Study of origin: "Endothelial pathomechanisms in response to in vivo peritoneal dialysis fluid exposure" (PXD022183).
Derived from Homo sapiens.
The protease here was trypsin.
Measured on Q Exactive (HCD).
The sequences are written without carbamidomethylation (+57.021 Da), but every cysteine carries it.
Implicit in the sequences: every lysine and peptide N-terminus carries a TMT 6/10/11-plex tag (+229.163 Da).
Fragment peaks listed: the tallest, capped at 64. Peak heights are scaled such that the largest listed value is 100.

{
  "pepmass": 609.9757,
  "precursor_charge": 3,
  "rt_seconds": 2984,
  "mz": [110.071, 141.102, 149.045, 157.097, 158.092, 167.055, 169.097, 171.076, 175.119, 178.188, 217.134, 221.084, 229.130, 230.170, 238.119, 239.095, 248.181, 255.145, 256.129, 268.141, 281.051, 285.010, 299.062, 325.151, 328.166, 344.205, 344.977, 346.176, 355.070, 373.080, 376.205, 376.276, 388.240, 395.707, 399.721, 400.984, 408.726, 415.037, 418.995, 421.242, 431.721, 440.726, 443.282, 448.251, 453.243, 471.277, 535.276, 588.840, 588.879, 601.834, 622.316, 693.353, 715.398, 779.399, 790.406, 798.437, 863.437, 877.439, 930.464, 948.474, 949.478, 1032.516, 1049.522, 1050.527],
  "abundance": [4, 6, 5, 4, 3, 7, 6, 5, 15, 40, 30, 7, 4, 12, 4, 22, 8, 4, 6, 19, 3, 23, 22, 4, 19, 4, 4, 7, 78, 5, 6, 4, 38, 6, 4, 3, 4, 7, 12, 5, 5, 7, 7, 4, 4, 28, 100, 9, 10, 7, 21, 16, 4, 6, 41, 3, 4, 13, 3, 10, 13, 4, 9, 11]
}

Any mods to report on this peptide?
Yep: oxidation on M3.

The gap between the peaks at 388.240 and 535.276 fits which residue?
Gap: 147.036 | Match: methionine (M) with oxidation | Residue mass: 147.035

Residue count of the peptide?
16 residues.

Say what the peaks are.
- 158.092: y1-NH3
- 175.119: y1
- 229.130: y2-NH3
- 230.170: cleaved tag
- 238.119: int. ASP-H2O
- 256.129: int. ASP
- 328.166: int. PFT-H2O
- 346.176: int. PFT
- 388.240: b2
- 395.707: y8 2+
- 448.251: y4
- 471.277: b3-CH4SO
- 535.276: b3
- 622.316: y6
- 693.353: y7
- 715.398: b5-CH4SO
- 779.399: b5
- 790.406: y8
- 877.439: y9
- 930.464: y10-H2O
- 948.474: y10
- 1049.522: y11
- 1050.527: y11 M+1

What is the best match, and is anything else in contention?
SAM[Oxidation]PFTASPASSTTAR
Confidence in the match: 99%

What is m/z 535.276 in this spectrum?
Ion b3 is the peak at m/z 535.276: the first 3 residues (SAM), charge 1+.

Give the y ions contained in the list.
y1, y4, y6, y7, y8, y9, y10 and y11.